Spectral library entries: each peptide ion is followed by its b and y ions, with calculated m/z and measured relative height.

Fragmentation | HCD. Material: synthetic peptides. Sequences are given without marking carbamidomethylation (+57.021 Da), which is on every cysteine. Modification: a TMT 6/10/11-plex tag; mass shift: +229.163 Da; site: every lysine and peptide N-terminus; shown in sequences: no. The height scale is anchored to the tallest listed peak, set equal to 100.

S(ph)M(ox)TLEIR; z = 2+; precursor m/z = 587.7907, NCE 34
175.119	39	y1
288.203	100	y2
397.169	11	b1
417.246	7	y3
530.330	16	y4
631.377	6	y5
645.252	2	b3
778.413	3	y6
887.378	7	b5
1000.462	1	b6

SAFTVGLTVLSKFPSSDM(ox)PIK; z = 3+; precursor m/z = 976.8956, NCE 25
376.276	22	y1
586.413	11	y3
733.448	33	y4
735.424	11	b5
832.013	33	b12^2
855.979	11	y11^2
905.548	100	b13^2
1012.579	11	y14^2
1097.631	22	y16^2
1098.620	78	b17^2
1119.592	44	y8
1172.137	11	b18^2
1266.660	11	y9
1277.206	22	b20^2

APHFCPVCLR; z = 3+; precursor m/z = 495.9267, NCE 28
175.119	8	y1
268.163	77	b3^2
288.203	2	y2
301.207	18	b1
322.681	14	y5^2
341.697	33	b4^2
398.260	18	b2
402.696	7	y6^2
421.713	39	b5^2
448.234	8	y3
470.239	2	b6^2
476.231	4	y7^2
519.773	5	b7^2
535.319	75	b3
547.302	6	y4
593.286	2	y9^2
599.789	1	b8^2
644.355	100	y5
682.387	7	b4
804.385	29	y6
842.418	2	b5
951.454	8	y7